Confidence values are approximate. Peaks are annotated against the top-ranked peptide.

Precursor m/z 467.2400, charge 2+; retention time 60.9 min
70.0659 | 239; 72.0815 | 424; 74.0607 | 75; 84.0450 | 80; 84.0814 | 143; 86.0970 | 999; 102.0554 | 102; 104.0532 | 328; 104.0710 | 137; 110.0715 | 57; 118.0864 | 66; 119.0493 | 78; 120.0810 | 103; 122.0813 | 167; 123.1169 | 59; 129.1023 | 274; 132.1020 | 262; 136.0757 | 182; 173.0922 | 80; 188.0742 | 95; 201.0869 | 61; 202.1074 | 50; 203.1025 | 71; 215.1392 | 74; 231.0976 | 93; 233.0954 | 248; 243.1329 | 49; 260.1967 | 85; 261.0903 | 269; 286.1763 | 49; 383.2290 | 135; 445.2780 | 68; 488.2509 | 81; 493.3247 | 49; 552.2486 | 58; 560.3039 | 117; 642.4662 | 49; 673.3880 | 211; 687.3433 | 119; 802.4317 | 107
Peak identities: 132.1020: y1 +L, 260.1967: y2 +K, 445.2780: y4 +GQ, 560.3039: y5 +D, 673.3880: y6 +I, 802.4317: y7 +E, 261.0903: b2 +ME, 233.0954: a2, 215.1392: internal EI-CO, 243.1329: internal EI, 84.0450: imm. E-H2O, 84.0814: imm. K-NH3, 86.0970: imm. L/I, 102.0554: imm. E, 104.0532: imm. M
Likeliest peptide: MEIDGQKL
Conf.: 0.99
PTMs: none
Precursor mass error: +1.9 ppm
Protein: SWI/SNF-related matrix-associated actin-dependent regulator of chromatin subfamily B member 1 (SMARCB1, Q12824)
Location: 193-200
Measured neutral mass: 932.465 Da

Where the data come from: The origin of the sample is Homo sapiens. Sample details: strain: HMy2.C1R transfected with HLA-B*40:02; material: B lymphoblastoid cells; extract: HLA class I-bound peptides (W6/32 immunoaffinity, acid elution). No enzymatic digestion preceded the measurement of these peptides. Spectra from Q Exactive, fragmentation method HCD.